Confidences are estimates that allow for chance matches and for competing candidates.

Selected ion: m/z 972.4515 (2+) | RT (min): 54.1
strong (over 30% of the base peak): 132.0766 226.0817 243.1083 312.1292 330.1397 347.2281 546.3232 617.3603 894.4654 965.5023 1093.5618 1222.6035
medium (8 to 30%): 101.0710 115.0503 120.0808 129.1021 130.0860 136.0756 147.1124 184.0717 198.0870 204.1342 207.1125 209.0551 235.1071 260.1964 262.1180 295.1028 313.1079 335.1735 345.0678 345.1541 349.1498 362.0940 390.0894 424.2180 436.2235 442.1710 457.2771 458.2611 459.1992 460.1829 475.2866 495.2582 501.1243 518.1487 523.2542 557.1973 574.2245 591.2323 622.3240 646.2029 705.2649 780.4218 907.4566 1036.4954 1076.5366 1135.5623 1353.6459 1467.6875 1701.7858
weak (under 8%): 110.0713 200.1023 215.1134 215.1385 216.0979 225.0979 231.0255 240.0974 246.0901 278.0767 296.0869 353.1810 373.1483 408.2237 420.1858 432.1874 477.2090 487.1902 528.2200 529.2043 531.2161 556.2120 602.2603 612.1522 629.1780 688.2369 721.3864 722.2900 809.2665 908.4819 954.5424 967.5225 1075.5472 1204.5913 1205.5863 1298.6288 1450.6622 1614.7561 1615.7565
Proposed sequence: NQSFNMEQANYAAQSLK
Reliability: near certain
Lower-ranked matches: nothing close
Modifications: none
Explained intensity: 64%
Bonds covered: 15 of 16
Protein: Charged multivesicular body protein 5 (Vps60, Q9VVI9)
Protein positions: 84-100
Protein's organism: Drosophila melanogaster
Neutral mass: 1942.888 Da
Residues whose order the peaks leave open: N1-Q2
Explained peaks: 101.0710 Q immonium | 120.0808 F immonium | 129.1021 y1-H2O | 130.0860 y1-NH3 | 136.0756 Y immonium | 147.1124 y1 | 198.0870 int. QS-H2O | 200.1023 int. QA | 207.1125 int. SF-CO | 215.1134 a2 | 216.0979 int. QS | 225.0979 b2-H2O | 226.0817 b2-NH3 | 235.1071 int. SF | 243.1083 b2 | 246.0901 int. NM | 260.1964 y2 | 262.1180 int. FN | 312.1292 b3-H2O | 330.1397 b3 | 347.2281 y3 | 349.1498 int. SFN | 420.1858 int. ANYA | 457.2771 y4-H2O | 458.2611 y4-NH3 | 459.1992 b4-H2O | 460.1829 b4-NH3 | 475.2866 y4 | 477.2090 b4 | 546.3232 y5 | 574.2245 b5-NH3 | 617.3603 y6 | 705.2649 b6-NH3 | 722.2900 b6 | 780.4218 y7 | 894.4654 y8 | 965.5023 y9 | 1075.5472 y10-H2O | 1076.5366 y10-NH3 | 1093.5618 y10 | 1204.5913 y11-H2O | 1205.5863 y11-NH3 | 1222.6035 y11 | 1353.6459 y12 | 1450.6622 y13-NH3 | 1467.6875 y13 | 1614.7561 y14 | 1615.7565 y14 isotope | 1701.7858 y15

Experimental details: Organism: Drosophila melanogaster. Protease used: trypsin. These are HCD spectra acquired on Q Exactive.